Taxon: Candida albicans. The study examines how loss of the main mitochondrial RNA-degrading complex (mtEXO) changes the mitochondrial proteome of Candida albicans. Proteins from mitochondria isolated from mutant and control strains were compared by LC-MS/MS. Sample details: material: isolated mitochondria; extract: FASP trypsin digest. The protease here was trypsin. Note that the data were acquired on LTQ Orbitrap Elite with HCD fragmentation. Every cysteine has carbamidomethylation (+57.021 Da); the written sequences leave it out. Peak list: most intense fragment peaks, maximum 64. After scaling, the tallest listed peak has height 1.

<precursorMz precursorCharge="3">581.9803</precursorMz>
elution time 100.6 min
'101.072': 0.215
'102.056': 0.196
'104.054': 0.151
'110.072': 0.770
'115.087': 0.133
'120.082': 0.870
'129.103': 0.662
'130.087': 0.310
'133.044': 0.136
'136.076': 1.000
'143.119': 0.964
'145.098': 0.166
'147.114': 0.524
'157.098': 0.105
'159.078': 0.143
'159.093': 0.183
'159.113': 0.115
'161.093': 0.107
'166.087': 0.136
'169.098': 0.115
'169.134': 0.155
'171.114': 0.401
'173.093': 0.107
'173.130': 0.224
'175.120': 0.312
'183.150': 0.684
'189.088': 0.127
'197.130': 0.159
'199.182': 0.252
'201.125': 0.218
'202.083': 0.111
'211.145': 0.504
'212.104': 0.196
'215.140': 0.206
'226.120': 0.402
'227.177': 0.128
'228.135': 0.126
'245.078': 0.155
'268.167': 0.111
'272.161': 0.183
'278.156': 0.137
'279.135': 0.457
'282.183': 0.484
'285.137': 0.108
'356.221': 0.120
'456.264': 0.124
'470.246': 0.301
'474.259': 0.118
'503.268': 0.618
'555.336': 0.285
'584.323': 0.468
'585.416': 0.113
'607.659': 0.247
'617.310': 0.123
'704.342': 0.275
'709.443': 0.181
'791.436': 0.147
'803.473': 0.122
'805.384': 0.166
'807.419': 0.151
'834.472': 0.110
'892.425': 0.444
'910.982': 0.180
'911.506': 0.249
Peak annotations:
y1: 147.114
y2: 278.156
y4: 503.268
y5: 617.310
y6: 704.342
y7: 805.384
y8: 892.425
b2: 171.114
b3: 268.167
y1-H2O: 129.103
y1-NH3: 130.087
a2: 143.119
int PLA: 282.183
int PLAMG: 470.246
imm Q: 101.072
imm M: 104.054
Proposed peptides:
* AVPLAMGLVSTSNPQMK [0.99]
Mods: none | Calculated monoisotopic mass: 1742.9059 Da | Intensity explained: 34% | Bond coverage: 9 of 16 | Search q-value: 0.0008 | Source protein: 26S proteasome regulatory subunit RPN1 (RPN1, A0A1D8PFL7) | Position in protein: 765-781 | Organism: Candida albicans | Neutral mass: 1742.919 Da | Stretches of unproven order: A1-V2, L4-V9, P14-Q15